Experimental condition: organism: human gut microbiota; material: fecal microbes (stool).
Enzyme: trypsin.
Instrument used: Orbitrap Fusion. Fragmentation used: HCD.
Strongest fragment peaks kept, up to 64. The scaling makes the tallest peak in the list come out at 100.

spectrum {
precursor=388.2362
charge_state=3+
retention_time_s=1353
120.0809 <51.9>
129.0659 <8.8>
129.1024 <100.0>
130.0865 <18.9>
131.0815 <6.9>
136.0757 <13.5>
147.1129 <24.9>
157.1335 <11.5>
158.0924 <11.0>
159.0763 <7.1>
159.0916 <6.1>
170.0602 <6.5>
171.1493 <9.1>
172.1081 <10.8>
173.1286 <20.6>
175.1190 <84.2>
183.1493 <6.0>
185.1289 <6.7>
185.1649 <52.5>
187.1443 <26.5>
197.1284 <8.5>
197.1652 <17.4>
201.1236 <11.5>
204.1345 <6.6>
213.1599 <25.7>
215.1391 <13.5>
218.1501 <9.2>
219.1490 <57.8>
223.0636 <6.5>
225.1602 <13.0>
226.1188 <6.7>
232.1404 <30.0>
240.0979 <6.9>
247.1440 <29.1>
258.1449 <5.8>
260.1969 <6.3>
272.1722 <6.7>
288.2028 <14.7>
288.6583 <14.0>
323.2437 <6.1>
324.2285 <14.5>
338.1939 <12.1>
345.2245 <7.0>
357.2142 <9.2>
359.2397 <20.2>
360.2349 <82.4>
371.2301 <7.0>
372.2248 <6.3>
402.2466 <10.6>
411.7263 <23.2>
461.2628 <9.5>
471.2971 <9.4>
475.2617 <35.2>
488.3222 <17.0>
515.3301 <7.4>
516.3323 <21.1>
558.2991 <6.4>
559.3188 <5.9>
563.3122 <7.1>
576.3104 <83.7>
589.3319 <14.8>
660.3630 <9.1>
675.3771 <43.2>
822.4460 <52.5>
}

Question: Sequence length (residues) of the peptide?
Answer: Length: 10 residues.

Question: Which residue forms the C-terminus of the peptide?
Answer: Arginine, symbol R.

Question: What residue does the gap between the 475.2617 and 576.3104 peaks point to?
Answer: The gap equals 101.0487 and corresponds to threonine (T), which has a residue mass of 101.0477.

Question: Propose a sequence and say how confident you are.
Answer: KLVFVTDKGR
Conf.: 0.99

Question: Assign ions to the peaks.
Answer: imm. F (120.0809) | y1-17 (158.0924) | y3-17^2 (172.1081) | int(VT-28) (173.1286) | y1 (175.1190) | int(LV-28) (185.1649) | int(VT) (201.1236) | int(LV) (213.1599) | int(VF-28) (219.1490) | b2-17 (225.1602) | y2 (232.1404) | int(VF) (247.1440) | y5^2 (288.6583) | b3-18 (323.2437) | b3-17 (324.2285) | y6^2 (338.1939) | y3 (360.2349) | y7^2 (411.7263) | y8^2 (461.2628) | b4-17 (471.2971) | y4 (475.2617) | b4 (488.3222) | y5-18 (558.2991) | y5 (576.3104) | y6 (675.3771) | y7 (822.4460)

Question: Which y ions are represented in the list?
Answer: y1, y2, y3, y4, y5, y6, y7 and y8.

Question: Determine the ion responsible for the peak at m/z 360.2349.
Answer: The peak at m/z 360.2349 is assigned to y3, which represents the last 3 residues (KGR), charge 1+.